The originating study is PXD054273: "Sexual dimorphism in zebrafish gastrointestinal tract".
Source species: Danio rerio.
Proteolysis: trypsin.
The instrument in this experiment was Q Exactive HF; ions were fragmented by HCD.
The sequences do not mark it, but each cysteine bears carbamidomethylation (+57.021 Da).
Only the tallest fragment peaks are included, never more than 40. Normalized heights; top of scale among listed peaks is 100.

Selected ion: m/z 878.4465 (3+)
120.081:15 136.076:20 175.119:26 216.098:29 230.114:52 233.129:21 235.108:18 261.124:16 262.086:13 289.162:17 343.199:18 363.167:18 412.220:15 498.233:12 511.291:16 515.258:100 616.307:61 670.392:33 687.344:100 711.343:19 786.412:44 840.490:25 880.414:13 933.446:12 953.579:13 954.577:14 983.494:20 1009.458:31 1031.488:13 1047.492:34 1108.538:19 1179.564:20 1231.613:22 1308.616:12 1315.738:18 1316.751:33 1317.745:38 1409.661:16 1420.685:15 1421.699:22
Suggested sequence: TQLSVGGLVN[+0.9840]GVSPYINM[+15.9949]VATPENR
Posterior probability: 60%
Observed mass: 2632.318 Da
Ion assignments:
120.081 15 unknown
136.076 20 Y immonium
175.119 26 y_1
216.098 29 unknown
230.114 52 b_2
233.129 21 internal-PY-CO
235.108 18 unknown
261.124 16 internal-PY
262.086 13 internal-NM[+15.9949]
289.162 17 y_2
343.199 18 b_3
363.167 18 unknown
412.220 15 b_4-H2O
498.233 12 y_4-NH3
511.291 16 b_5-H2O
515.258 100 y_4
616.307 61 y_5
670.392 33 unknown
687.344 100 y_6
711.343 19 unknown
786.412 44 y_7
840.490 25 unknown
880.414 13 unknown
933.446 12 y_8
953.579 13 unknown
954.577 14 unknown
983.494 20 y_9-CH4SO
1009.458 31 unknown
1031.488 13 unknown
1047.492 34 y_9
1108.538 19 unknown
1179.564 20 unknown
1231.613 22 unknown
1308.616 12 unknown
1315.738 18 unknown
1316.751 33 unknown
1317.745 38 unknown
1409.661 16 unknown
1420.685 15 y_12
1421.699 22 y_12 M+1